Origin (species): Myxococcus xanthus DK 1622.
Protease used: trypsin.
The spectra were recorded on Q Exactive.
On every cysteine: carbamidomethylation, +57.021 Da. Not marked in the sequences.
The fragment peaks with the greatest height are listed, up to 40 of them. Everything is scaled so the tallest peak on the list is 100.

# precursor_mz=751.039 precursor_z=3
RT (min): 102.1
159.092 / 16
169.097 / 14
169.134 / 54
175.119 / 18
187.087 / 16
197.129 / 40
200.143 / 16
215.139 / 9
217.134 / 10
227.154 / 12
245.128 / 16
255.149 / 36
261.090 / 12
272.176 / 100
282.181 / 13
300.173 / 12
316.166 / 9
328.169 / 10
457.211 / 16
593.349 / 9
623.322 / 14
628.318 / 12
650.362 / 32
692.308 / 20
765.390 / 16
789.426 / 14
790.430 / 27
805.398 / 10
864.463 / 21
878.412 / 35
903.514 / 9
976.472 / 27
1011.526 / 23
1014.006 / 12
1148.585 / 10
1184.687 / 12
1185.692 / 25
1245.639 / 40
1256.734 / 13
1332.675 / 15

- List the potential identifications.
  WIPVMEYSPHFVDGLASFR, confident, 99%

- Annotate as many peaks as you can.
  175.12 y1
650.36 y6
765.39 y7
864.46 y8
1011.53 y9
1148.59 y10
1245.64 y11
623.32 y11^2
1332.68 y12
878.41 y15^2
976.47 y17^2
300.17 b2
272.18 a2
169.13 internal PV-CO
197.13 internal PV
261.09 internal ME
328.17 internal PVM
457.21 internal PVME
159.09 imm(W)